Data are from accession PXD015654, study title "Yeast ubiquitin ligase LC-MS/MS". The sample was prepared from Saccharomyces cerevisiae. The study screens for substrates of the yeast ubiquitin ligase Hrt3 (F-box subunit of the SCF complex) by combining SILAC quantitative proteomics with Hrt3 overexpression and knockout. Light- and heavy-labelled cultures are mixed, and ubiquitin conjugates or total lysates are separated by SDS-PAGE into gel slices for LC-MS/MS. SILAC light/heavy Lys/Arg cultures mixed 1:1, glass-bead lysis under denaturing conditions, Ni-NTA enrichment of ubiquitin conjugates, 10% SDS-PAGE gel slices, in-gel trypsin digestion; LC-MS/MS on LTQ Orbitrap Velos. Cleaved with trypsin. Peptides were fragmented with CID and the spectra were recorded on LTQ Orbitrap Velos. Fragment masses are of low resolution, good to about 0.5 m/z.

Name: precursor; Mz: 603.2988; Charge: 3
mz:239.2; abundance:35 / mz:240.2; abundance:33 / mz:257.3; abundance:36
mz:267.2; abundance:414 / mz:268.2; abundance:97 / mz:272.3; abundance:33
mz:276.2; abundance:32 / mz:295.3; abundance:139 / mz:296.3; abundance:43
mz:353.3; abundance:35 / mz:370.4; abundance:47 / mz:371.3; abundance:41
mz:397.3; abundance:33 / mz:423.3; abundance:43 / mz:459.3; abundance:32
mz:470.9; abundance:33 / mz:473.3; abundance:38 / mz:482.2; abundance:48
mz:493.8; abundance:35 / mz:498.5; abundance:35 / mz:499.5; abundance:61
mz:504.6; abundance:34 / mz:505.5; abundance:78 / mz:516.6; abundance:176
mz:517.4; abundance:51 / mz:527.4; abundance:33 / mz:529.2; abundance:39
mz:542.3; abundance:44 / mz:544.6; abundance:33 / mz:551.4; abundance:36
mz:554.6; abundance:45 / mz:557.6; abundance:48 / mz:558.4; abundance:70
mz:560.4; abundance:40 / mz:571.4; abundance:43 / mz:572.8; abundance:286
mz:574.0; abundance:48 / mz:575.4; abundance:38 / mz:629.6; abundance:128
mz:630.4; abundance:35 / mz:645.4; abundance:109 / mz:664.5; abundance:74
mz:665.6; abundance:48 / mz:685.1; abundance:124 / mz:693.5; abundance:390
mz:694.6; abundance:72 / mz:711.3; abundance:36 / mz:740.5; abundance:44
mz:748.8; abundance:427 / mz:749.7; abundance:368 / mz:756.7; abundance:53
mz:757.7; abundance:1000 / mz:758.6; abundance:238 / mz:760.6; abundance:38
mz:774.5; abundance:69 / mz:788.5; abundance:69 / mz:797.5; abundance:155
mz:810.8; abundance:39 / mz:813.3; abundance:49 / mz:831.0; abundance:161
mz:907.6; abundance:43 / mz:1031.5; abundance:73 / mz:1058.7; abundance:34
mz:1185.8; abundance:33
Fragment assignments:
y3 +C(+57.02)HR(+10.01)	482.2
y4 +Y	645.4
y5 +E	774.5
y8 +SAV	1031.5
y8 2+	516.6
y9 2+ +I	572.8
y10 2+ +I	629.6
y11 2+ +Q	693.5
y12 2+ +Q	757.7
y13 2+ +F	831.0
b2 +FF	295.3
b3 +Q	423.3
b4 +Q	551.4
b5 +I	664.5
a2	267.2
Peptide call: FFQQIISAVEYC(+57.02)HR(+10.01) (99%)
Matched intensity: 49% | Bond coverage: 9 of 13 | Protein match: Carbon catabolite-derepressing protein kinase (SNF1, P06782) | Residues: 157-170 | Observed mass: 1806.875 Da